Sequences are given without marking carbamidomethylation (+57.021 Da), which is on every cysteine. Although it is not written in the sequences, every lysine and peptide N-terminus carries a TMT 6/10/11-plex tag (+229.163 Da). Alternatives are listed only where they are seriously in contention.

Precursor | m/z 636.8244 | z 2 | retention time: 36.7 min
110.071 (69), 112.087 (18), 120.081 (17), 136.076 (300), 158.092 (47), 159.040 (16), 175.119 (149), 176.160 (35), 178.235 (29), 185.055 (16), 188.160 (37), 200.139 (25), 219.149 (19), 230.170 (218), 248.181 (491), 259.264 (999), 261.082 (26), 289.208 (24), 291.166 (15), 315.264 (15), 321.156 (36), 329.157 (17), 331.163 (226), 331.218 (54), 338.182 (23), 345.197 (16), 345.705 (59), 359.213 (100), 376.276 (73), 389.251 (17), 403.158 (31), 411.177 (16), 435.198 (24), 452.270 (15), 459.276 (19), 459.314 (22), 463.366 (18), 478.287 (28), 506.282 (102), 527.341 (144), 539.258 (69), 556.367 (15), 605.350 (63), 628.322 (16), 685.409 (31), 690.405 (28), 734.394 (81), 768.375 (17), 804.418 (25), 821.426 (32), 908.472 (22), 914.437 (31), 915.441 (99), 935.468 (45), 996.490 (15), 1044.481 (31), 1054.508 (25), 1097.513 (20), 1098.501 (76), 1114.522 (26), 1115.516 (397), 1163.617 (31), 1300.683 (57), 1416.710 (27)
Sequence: EFVESNYR (prob. 0.99)
Chemical formula: C54[13C]4H86N13[15N]O18
Precursor mass error: -0.5 ppm
Bond coverage: 7 of 7
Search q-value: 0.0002
Taxon: Bacillus subtilis
Residues whose order the peaks leave open: none
Annotation:
110.071 (69) "unknown", 112.087 (18) "immonium R-NH3", 120.081 (17) "immonium F", 136.076 (300) "immonium Y", 158.092 (47) "y1-NH3", 159.040 (16) "unknown", 175.119 (149) "y1", 176.160 (35) "unknown", 178.235 (29) "unknown", 185.055 (16) "unknown", 188.160 (37) "unknown", 200.139 (25) "unknown", 219.149 (19) "unknown", 230.170 (218) "tag ion", 248.181 (491) "unknown", 259.264 (999) "unknown", 261.082 (26) "unknown", 289.208 (24) "unknown", 291.166 (15) "unknown", 315.264 (15) "unknown", 321.156 (36) "y2-NH3", 329.157 (17) "unknown", 331.163 (226) "unknown", 331.218 (54) "a1", 338.182 (23) "y2", 345.197 (16) "unknown", 345.705 (59) "unknown", 359.213 (100) "b1", 376.276 (73) "unknown", 389.251 (17) "unknown", 403.158 (31) "unknown", 411.177 (16) "unknown", 435.198 (24) "y3-NH3", 452.270 (15) "unknown", 459.276 (19) "unknown", 459.314 (22) "unknown", 463.366 (18) "unknown", 478.287 (28) "a2", 506.282 (102) "b2", 527.341 (144) "unknown", 539.258 (69) "y4", 556.367 (15) "unknown", 605.350 (63) "b3", 628.322 (16) "unknown", 685.409 (31) "unknown", 690.405 (28) "unknown", 734.394 (81) "b4", 768.375 (17) "unknown", 804.418 (25) "unknown", 821.426 (32) "b5", 908.472 (22) "unknown", 914.437 (31) "y7", 915.441 (99) "unknown", 935.468 (45) "b6", 996.490 (15) "unknown", 1044.481 (31) "unknown", 1054.508 (25) "unknown", 1097.513 (20) "unknown", 1098.501 (76) "unknown", 1114.522 (26) "unknown", 1115.516 (397) "unknown", 1163.617 (31) "unknown", 1300.683 (57) "unknown", 1416.710 (27) "unknown"

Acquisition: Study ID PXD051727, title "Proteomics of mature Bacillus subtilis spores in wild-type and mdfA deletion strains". The sample comes from Bacillus subtilis PY79. The sample: strain: PY79; material: mature spores; extract: high pH reversed-phase peptide fraction; fraction: 2. Peptides were generated by digestion with trypsin. Recorded on Orbitrap Fusion.